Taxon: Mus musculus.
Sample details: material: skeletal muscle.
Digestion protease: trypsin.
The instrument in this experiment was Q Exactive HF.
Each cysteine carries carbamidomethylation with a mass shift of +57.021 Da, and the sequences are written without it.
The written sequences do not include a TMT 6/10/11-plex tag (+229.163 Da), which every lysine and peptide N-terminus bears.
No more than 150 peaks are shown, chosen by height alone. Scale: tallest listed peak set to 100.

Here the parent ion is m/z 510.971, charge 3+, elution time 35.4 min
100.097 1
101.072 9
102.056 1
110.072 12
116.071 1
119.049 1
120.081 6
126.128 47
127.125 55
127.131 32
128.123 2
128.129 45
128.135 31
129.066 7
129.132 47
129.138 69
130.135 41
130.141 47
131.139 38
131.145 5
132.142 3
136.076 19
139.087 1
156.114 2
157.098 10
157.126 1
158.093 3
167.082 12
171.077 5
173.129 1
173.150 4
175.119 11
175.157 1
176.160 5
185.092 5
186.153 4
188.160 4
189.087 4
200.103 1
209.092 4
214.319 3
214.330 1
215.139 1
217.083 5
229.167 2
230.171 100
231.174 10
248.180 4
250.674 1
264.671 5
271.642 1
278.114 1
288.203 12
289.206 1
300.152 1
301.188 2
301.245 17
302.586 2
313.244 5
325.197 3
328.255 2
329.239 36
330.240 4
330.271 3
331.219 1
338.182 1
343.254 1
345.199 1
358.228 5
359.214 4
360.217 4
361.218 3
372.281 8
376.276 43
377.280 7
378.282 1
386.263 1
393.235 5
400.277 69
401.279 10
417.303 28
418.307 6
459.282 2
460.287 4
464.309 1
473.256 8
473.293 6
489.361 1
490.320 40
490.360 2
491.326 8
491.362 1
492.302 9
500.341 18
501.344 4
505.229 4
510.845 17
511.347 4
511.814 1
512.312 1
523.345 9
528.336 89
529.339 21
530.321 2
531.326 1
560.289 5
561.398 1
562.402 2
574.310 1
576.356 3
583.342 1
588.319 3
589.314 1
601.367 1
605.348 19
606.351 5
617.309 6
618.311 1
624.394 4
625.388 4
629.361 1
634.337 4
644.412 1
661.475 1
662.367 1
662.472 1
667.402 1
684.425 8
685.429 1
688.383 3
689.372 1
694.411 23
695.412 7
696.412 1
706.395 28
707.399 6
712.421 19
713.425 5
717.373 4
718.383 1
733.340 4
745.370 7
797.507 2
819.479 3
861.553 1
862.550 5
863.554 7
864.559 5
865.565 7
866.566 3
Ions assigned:
101.072  immonium Q
126.128  tag reporter
127.125  tag reporter
127.131  tag reporter
128.123  tag reporter
128.129  tag reporter
128.135  tag reporter
129.132  tag reporter
129.138  tag reporter
130.135  tag reporter
130.141  tag reporter
131.139  tag reporter
131.145  tag reporter
132.142  tag reporter isotope
157.098  PS-CO internal
167.082  PS-H2O internal
185.092  PS internal
189.087  TD-CO internal
200.103  AQ internal
215.139  IT internal
217.083  TD internal
230.171  whole tag
231.174  whole tag isotope
301.245  a1
329.239  b1
330.240  b1 isotope
372.281  a2
376.276  y1
377.280  y1 isotope
378.282  y1 2nd isotope
400.277  b2
401.279  b2 isotope
473.293  y2-NH3
490.320  y2
491.326  y2 isotope
500.341  a3
501.344  a3 isotope
528.336  b3
529.339  b3 isotope
588.319  y3-NH3
605.348  y3
606.351  y3 isotope
625.388  b4
684.425  a5
685.429  a5 isotope
688.383  y4-H2O
689.372  y4-NH3
694.411  b5-H2O
695.412  b5-H2O isotope
696.412  b5-H2O 2nd isotope
706.395  y4
707.399  y4 isotope
712.421  b5
713.425  b5 isotope
819.479  y5
Candidate: VAQPSITDNK
Estimated confidence: 0.99
Other contenders: n/a
PTMs: only the fixed ones | Chemical formula: C61[13C]8H117N15[15N]2O21 | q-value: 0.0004 | Protein match: Filamin-A (Flna, Q8BTM8) | Observed mass: 1529.891 Da | Order not fixed by the main ion series: none